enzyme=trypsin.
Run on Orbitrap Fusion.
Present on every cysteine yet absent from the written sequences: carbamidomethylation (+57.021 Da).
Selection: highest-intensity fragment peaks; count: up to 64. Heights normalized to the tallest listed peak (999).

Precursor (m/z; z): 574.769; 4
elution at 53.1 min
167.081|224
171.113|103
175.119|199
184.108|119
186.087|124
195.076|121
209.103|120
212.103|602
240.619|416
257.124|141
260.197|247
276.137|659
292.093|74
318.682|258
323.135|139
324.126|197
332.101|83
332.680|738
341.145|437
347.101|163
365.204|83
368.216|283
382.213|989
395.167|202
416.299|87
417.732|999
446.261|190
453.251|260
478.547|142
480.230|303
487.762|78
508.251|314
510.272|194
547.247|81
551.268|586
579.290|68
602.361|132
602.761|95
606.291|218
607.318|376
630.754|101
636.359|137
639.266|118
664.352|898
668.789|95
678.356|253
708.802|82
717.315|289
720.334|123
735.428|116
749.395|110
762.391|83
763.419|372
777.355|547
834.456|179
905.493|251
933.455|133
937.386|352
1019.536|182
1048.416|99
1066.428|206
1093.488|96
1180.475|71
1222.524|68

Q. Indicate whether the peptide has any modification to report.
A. No, there is none to report.

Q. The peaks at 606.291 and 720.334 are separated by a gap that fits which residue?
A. That is a gap of 114.043, so it matches asparagine (N) (residue mass 114.043).

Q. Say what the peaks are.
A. 260.197 y2 +LK; 446.261 y4 +GE; 606.291 y5 +C; 720.334 y6 +N; 777.355 y7 +G; 937.386 y8 +C; 1066.428 y9 +E; 1180.475 y10 +N; 639.266 y11^2 +P; 365.204 b3 +RAH; 480.230 b4 +D; 240.619 b4^2; 551.268 b5 +A; 276.137 b5^2; 664.352 b6 +L; 332.680 b6^2; 763.419 b7 +V; 382.213 b7^2; 834.456 b8 +A; 417.732 b8^2; 905.493 b9 +A; 453.251 b9^2; 1019.536 b10 +N; 510.272 b10^2; 717.315 b20^3; 1048.416 y9-H2O; 630.754 y11-NH3^2; 636.359 a6; 735.428 a7; 171.113 internal VA; 184.108 internal NP-CO; 186.087 internal AN; 209.103 internal AH; 212.103 internal NP; 257.124 internal AAN; 323.135 internal PNE-H2O; 332.101 internal CGN; 341.145 internal PNE; 347.101 internal ECG; 395.167 internal AHDA

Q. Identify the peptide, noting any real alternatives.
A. RAHDALVAANPNECGNCGELK
Assignment confidence: firm

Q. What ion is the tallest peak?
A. m/z 417.732 represents b8^2, namely the first 8 residues (RAHDALVA), charge 2+.

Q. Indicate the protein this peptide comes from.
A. Large ribosomal subunit protein bL32 (rpmF, Q5LQJ7, Ruegeria pomeroyi), residues 17 to 37.